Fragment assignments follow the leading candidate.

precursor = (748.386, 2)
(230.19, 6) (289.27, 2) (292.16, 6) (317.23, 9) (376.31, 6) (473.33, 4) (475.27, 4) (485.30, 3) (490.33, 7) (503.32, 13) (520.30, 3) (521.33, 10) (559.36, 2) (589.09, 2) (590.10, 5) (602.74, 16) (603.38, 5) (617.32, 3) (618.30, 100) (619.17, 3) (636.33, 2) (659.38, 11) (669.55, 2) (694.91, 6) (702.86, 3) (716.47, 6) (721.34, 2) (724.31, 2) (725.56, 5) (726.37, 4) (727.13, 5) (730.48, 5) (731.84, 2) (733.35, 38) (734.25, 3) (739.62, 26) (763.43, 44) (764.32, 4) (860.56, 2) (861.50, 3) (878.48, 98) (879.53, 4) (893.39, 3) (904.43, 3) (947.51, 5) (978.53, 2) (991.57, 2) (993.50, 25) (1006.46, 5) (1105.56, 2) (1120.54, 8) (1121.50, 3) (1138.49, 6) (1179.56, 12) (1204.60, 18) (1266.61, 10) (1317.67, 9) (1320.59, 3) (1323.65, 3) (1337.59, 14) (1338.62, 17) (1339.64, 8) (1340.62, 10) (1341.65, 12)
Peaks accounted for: 376.31 = y1, 490.33 = y2, 603.38 = y3, 763.43 = y4, 878.48 = y5, 993.50 = y6, 1179.56 = y7, 317.23 = b1, 503.32 = b2, 618.30 = b3, 733.35 = b4, 893.39 = b5, 1006.46 = b6, 1120.54 = b7, 473.33 = y2-17, 860.56 = y5-18, 861.50 = y5-17, 485.30 = b2-18, 289.27 = a1, 475.27 = a2, 978.53 = a6, 739.62 = p-18(2+), 619.17 = b3 iso1, 734.25 = b4 iso1, 764.32 = y4 iso1, 879.53 = y5 iso1, 1121.50 = b7 iso1
Shortlist:
#1 [+229.1629]-SWN[+0.9840]DC[+57.0215]LNK[+229.1629] [0.99]
Modified residues: a TMT 6/10/11-plex tag on the N-terminus, deamidation on N3, carbamidomethylation on C5 and a TMT 6/10/11-plex tag on K8
Intensity explained: 66%
Cleavages seen: 7 of 7
From protein: FACT complex subunit SPT16 (SUPT16H, Q9Y5B9)
Taxon: Homo sapiens
Observed mass: 1494.757 Da
Stretches of unproven order: none

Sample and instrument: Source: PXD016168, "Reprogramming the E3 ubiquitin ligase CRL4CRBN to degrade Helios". organism=Homo sapiens. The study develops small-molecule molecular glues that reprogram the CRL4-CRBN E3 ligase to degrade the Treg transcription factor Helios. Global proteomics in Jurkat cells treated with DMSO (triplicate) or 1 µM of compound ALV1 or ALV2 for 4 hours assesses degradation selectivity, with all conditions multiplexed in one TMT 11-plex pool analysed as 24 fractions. Conditions of this sample: run type: fraction series; strain: Jurkat; material: cells; health: T-cell acute lymphoblastic leukemia cell line; time: 4 hours; tmt channels: vehicle (DMSO) x3, ALV1 1 µM, ALV2 1 µM; fraction: 3. Peptides were generated by digestion with trypsin. The mass spectrometer used was Orbitrap Fusion Lumos, with CID as the fragmentation method. Expect fragment mass errors of up to 0.5 m/z.